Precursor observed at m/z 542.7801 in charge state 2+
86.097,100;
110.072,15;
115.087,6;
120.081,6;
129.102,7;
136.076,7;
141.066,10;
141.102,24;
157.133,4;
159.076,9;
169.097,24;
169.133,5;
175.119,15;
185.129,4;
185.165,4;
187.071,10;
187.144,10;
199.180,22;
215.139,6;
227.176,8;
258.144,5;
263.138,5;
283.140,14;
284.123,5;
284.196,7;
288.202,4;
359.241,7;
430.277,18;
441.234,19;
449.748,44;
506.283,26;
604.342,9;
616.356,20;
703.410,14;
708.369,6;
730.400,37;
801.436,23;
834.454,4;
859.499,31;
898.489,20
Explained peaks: 86.097 immonium L/I, 141.102 internal PA-CO, 157.133 internal AL-CO, 159.076 a2, 169.097 internal PA, 175.119 y1, 185.129 internal AL, 187.071 b2, 283.140 internal PAN, 284.123 b3, 288.202 y2, 359.241 y3, 430.277 y4, 441.234 y8-NH3++, 449.748 y8++, 616.356 y5, 730.400 y6, 801.436 y7, 898.489 y8
Possible peptides:
#1 ADPANWAALR, probability 0.99
PTMs: none; Molecular formula: C48H73N15O14; Explained intensity: 65%; Bond coverage: 8 of 9; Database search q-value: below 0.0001; Protein's organism: Paracoccus denitrificans; Residues whose order the peaks leave open: A1-D2
Probable co-eluting peptide: LIGVVSTAVAR (2+), giving 227.176 b2, 284.196 b3, 604.342 y6, 703.410 y7, 859.499 y9

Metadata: Derived from Paracoccus denitrificans SD1. Experimental condition: material: cells. The enzyme used for digestion was trypsin. These are HCD spectra acquired on Orbitrap Exploris 480.